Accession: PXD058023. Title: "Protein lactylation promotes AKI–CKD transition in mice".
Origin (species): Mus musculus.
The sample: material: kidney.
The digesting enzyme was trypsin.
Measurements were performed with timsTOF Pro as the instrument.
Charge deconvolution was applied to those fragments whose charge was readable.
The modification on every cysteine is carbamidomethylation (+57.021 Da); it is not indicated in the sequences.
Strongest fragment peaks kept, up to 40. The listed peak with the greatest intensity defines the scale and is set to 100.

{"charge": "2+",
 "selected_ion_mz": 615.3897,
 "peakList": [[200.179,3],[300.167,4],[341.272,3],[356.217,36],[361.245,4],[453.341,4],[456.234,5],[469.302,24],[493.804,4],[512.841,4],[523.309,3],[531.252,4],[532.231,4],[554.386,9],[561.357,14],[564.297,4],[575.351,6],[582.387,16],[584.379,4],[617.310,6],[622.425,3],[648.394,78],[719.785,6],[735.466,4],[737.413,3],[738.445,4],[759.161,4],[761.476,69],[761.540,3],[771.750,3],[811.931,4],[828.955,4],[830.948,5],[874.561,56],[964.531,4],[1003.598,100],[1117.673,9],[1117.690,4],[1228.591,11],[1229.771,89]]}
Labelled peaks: {"361.245": "y_2", "561.357": "y_4", "648.394": "y_5", "761.476": "y_6", "874.561": "y_7", "1003.598": "y_8", "356.217": "b_3", "469.302": "b_4", "582.387": "b_5", "738.445": "b_7-H2O", "1229.771": "precursor"}
Top candidate: ILEIISSLK[hydroxyisobutyryl]K (confidence 0.60); ILEIISSLKK[hydroxyisobutyryl] (confidence 0.30)
Same sequence; the site is what is uncertain.
Taxon: Mus musculus | Neutral mass: 1228.765 Da